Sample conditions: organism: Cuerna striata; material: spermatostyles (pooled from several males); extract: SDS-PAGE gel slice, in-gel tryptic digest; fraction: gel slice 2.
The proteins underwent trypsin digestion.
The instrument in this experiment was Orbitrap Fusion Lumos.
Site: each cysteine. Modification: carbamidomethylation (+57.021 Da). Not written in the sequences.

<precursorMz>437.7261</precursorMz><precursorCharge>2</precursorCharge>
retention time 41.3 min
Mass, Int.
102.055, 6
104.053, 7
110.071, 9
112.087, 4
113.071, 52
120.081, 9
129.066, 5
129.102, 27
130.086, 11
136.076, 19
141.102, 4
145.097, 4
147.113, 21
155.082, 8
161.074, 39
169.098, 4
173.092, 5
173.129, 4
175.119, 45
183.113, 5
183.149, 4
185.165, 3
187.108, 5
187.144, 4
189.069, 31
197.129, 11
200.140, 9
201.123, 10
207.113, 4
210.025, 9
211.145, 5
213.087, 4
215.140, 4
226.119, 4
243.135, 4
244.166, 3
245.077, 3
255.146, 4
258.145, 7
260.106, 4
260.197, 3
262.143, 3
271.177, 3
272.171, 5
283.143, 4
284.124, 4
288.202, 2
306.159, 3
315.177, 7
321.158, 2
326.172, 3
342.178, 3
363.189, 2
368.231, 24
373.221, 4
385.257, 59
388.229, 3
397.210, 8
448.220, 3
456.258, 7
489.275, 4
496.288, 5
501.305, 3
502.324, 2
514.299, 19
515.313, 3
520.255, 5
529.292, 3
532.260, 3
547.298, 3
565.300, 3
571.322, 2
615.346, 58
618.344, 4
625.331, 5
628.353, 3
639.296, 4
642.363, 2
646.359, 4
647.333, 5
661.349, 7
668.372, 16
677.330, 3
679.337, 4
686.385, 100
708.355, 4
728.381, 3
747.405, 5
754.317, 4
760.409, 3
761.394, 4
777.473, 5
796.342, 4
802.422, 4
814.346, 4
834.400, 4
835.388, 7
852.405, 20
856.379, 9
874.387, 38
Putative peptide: GMATEPLR
How sure: secure
Mods: none
Elemental formula: C36H63N11O12S
Error: -0.2 ppm
Matched intensity: 47%
Backbone bonds with an ion: 6 of 7
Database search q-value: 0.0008
Precursor neutral mass: 873.438 Da
Residues the ladder does not order: G1-M2
Assignments: immonium E at 102.055, immonium M at 104.053, immonium R-NH3 at 112.087, internal AT-CO at 145.097, internal AT-H2O at 155.082, a2 at 161.074, internal AT at 173.092, y1 at 175.119, internal PL-CO at 183.149, b2 at 189.069, internal PL at 211.145, b3 at 260.106, y2-NH3 at 271.177, y2 at 288.202, y3-NH3 at 368.231, y3 at 385.257, y4-H2O at 496.288, y4 at 514.299, y5 at 615.346, y6-H2O at 668.372, y6 at 686.385